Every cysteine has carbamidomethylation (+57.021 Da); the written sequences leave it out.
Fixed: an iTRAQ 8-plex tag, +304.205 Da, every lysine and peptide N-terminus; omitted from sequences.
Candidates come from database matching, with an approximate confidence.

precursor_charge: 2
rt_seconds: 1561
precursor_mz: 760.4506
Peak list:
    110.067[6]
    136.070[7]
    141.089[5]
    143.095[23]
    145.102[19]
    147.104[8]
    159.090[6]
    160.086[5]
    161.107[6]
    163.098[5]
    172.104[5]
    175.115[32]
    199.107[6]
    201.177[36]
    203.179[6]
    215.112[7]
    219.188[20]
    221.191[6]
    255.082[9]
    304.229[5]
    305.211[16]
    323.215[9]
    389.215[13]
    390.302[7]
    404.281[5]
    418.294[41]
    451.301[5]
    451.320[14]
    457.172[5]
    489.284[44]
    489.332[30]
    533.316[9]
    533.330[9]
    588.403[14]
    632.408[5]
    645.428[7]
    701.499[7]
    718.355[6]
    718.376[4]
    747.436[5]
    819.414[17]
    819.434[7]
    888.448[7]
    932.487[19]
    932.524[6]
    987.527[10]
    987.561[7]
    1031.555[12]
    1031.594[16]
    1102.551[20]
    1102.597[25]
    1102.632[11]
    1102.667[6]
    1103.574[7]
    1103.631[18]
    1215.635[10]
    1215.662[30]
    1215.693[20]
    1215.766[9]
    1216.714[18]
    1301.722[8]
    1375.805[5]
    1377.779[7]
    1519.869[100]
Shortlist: {"IAVITGGDSGIGR": "very strong"}
Modifications: only the fixed ones
Mass error: +12.7 ppm
Protein's organism: Arachis hypogaea
Measured neutral mass: 1518.887 Da
Matched peaks:
y2-NH3: 215.112
a1: 390.302
b1: 418.294
y5: 489.284
b2: 489.332
b3: 588.403
b4: 701.499
y8: 718.355
y9: 819.414
y10: 932.487
y11: 1031.555
b8: 1031.594
y12: 1102.597

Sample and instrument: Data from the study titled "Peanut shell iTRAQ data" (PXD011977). In terms of species, the sample is from Arachis hypogaea. Digestion protease: trypsin. Acquired on TripleTOF 5600.